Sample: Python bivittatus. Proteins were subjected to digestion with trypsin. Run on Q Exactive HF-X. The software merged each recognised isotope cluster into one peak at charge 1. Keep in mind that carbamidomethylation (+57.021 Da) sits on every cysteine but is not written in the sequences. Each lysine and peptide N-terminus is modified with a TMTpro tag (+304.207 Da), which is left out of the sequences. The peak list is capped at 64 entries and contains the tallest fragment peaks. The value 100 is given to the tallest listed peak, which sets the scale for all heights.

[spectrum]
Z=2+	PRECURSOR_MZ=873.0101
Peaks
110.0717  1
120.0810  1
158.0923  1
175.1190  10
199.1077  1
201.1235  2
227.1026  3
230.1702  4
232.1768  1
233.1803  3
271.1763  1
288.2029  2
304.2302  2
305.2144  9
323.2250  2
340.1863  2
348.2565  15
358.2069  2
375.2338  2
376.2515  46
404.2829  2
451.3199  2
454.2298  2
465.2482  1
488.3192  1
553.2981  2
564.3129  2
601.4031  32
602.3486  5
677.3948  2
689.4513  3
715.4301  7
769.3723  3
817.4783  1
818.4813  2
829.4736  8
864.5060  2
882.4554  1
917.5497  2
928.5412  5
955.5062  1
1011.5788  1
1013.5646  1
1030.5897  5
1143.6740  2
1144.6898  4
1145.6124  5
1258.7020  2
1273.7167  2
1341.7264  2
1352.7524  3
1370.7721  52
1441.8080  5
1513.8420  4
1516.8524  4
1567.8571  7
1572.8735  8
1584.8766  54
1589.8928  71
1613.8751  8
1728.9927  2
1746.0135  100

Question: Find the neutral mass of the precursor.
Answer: The neutral mass is 1744.006 Da, from (m/z − 1.00728) × 2.

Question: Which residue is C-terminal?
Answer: The residue is arginine (R).

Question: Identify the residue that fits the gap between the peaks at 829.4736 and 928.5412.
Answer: The distance between the peaks is 99.0676, which fits the residue mass of valine (V), 99.0684.

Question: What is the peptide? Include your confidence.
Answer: APELNVTDLISLR [confident]

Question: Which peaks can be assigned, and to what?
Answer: b1 (376.25), y5 (601.40), a1 (348.26), y1 (175.12), tag ion (305.21), b5 (829.47), b4 (715.43), b3 (602.35), y9 (1030.59), b6 (928.54), y3-17 (358.21), y10 (1143.67), y3 (375.23), int(PELNV) (553.30), int(PELN) (454.23), y2 (288.20), int(PEL) (340.19), y9-17 (1013.56), y7 (817.48), y1-17 (158.09), b7-18 (1011.58), y4 (488.32), y2-17 (271.18)

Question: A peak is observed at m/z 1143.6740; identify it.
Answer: m/z 1143.6740, ion y10, the last 10 residues (LNVTDLISLR), charge 1+.